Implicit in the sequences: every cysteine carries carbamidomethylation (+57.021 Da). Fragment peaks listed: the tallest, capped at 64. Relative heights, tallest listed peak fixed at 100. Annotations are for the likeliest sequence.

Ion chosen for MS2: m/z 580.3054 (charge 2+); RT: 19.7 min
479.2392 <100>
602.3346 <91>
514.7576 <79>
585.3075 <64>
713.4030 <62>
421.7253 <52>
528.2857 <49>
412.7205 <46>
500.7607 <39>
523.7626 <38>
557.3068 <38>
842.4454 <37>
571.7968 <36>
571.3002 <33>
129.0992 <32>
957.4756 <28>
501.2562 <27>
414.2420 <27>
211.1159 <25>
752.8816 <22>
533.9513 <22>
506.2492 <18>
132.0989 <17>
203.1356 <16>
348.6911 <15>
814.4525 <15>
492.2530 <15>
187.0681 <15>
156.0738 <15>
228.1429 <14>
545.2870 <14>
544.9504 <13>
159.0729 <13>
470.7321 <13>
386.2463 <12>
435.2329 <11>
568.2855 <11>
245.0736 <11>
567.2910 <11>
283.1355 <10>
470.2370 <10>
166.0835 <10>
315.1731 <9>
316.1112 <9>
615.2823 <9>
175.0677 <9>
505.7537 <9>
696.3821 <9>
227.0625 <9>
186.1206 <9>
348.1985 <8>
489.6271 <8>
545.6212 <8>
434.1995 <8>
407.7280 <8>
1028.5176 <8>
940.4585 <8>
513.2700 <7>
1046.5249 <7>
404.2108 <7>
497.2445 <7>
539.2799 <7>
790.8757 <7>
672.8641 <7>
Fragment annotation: {"y2": 203.1356, "b2-NH3": 211.1159, "b2": 228.1429, "int ED": 245.0736, "b3": 315.1731, "int EDA": 316.1112, "b7-H2O++": 348.1985, "b7-NH3++": 348.6911, "a4": 386.2463, "b8-H2O++": 412.7205, "b4": 414.2420, "b8++": 421.7253, "b9-H2O++": 470.2370, "b9-NH3++": 470.7321, "b9++": 479.2392, "b10-H2O++": 505.7537, "b10-NH3++": 506.2492, "b10++": 514.7576, "b5": 528.2857, "b6-H2O": 567.2910, "b6-NH3": 568.2855, "parent-H2O++": 571.3002, "parent-NH3++": 571.7968, "b6": 585.3075, "b7-NH3": 696.3821, "b7": 713.4030, "a8": 814.4525, "b8": 842.4454, "b9": 957.4756, "b10": 1028.5176}
Plausible peptides: {"ARSVNGKEDAI": "99%"}
Mods: none | Monoisotopic mass: 1158.5993 Da | Bonds covered: 9 of 10 | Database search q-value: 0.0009 | Protein match: Lactotransferrin (LTF, P02788) | Protein positions: 276-286 | Species: Homo sapiens | Precursor neutral mass: 1158.596 Da | Residues the ladder does not order: A1-R2

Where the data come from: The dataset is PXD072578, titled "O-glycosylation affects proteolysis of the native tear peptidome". The sample was obtained from Homo sapiens. Note that the peptides were measured with no protease digestion. Instrument: Orbitrap Eclipse; fragmentation: HCD.